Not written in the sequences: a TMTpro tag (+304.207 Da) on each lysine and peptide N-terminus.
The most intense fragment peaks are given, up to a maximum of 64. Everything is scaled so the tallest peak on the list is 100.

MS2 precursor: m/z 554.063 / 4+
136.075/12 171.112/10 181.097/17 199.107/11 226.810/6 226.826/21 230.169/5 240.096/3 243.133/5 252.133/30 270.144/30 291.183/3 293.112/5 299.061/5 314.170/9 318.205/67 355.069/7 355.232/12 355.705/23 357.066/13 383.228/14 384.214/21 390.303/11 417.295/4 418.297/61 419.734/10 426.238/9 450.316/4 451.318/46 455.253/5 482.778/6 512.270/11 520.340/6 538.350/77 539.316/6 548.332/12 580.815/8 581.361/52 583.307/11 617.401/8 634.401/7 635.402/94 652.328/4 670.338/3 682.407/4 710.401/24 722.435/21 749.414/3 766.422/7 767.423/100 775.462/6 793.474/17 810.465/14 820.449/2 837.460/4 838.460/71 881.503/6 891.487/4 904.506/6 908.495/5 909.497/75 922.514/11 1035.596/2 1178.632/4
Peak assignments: 451.32 [y1 +K], 538.35 [y2 +S], 635.40 [y3 +P], 318.21 [y3++], 722.44 [y4 +S], 793.47 [y5 +A], 922.51 [y6 +E], 1035.60 [y7 +I], 418.30 [b1 +L], 581.36 [b2 +Y], 710.40 [b3 +E], 767.42 [b4 +G], 838.46 [b5 +A], 909.50 [b6 +A], 1178.63 [b9 +PTA], 520.34 [y2-H2O], 775.46 [y5-H2O], 904.51 [y6-H2O], 749.41 [b4-H2O], 820.45 [b5-H2O], 891.49 [b6-H2O], 390.30 [a1], 682.41 [a3], 810.47 [a5], 881.50 [a6], 171.11 [internal PT-CO], 181.10 [internal PT-H2O], 199.11 [internal PT], 243.13 [internal IE], 252.13 [internal APT-H2O], 270.14 [internal APT], 293.11 [internal YE], 314.17 [internal AIE], 383.23 [internal PTAI], 512.27 [internal PTAIE], 583.31 [internal PTAIEA], 136.08 [imm(Y)]
What it could be:
- LYEGAAPTAIEASPSK, 0.99
Explained intensity: 81%
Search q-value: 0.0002
Source protein: Lipoprotein (Bd1913, Q6MLU2)
Location: 43-58
Precursor neutral mass: 2212.223 Da

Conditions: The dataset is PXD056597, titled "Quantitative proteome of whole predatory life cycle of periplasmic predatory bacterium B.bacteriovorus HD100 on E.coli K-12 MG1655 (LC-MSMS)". The biological source of the sample is Bdellovibrio bacteriovorus HD100. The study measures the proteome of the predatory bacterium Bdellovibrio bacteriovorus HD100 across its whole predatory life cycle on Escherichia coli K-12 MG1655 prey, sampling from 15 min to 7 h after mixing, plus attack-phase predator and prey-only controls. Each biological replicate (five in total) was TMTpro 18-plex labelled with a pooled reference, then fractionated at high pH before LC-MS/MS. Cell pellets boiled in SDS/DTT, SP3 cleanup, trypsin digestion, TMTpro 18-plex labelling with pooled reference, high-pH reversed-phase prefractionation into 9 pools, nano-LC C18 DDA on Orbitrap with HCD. Sample details: strain: HD100 and K-12 MG1655; material: cell pellet; genotype: wild type; medium: Ca/HEPES buffer. Proteins were cut into peptides with trypsin. Spectra were acquired on Orbitrap Fusion Lumos.